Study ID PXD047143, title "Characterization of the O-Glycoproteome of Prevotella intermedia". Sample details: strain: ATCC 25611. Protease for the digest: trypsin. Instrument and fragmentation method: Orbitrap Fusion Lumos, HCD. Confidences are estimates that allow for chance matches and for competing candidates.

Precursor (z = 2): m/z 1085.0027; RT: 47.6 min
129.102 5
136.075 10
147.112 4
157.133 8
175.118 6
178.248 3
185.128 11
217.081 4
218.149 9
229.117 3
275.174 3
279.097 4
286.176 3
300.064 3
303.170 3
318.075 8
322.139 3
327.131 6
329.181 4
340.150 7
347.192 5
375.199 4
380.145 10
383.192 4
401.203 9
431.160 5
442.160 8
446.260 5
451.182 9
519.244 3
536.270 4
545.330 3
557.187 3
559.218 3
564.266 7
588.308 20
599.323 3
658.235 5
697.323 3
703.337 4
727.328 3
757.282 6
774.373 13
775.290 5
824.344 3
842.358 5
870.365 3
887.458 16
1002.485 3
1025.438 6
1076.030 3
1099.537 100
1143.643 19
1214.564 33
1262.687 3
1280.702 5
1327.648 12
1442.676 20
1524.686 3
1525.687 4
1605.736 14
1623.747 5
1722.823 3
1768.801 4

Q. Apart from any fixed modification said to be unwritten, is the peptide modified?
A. Modifications to report: none.

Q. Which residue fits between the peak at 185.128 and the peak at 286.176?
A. Here the gap is 101.048, a match for threonine (T) with its residue mass of 101.048.

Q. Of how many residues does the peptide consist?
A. It has 19 residues.

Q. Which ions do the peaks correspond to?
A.
- 175.118: y1 +R
- 375.199: y3 +AE
- 588.308: y5 +NV
- 703.337: y6 +D
- 774.373: y7 +A
- 887.458: y8 +I
- 1002.485: y9 +D
- 1099.537: y10 +P
- 1214.564: y11 +D
- 1327.648: y12 +I
- 1442.676: y13 +D
- 1605.736: y14 +Y
- 1768.801: y15 +Y
- 185.128: b2 +AI
- 286.176: b3 +T
- 401.203: b4 +D
- 564.266: b5 +Y
- 727.328: b6 +Y
- 842.358: b7 +D
- 383.192: b4-H2O
- 824.344: b7-H2O
- 157.133: a2
- 536.270: a5
- 217.081: TD internal
- 229.117: DI internal
- 279.097: DY internal
- 327.131: YY internal
- 380.145: TDY internal
- 442.160: DYY internal
- 557.187: DYYD internal
- 136.075: imm(Y)

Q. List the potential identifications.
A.
1. AITDYYDIDPDIADNVAER	high, 99%

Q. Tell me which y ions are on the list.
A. y1, y3, y5, y6, y7, y8, y9, y10, y11, y12, y13, y14 and y15.

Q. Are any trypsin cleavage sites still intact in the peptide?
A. No, none.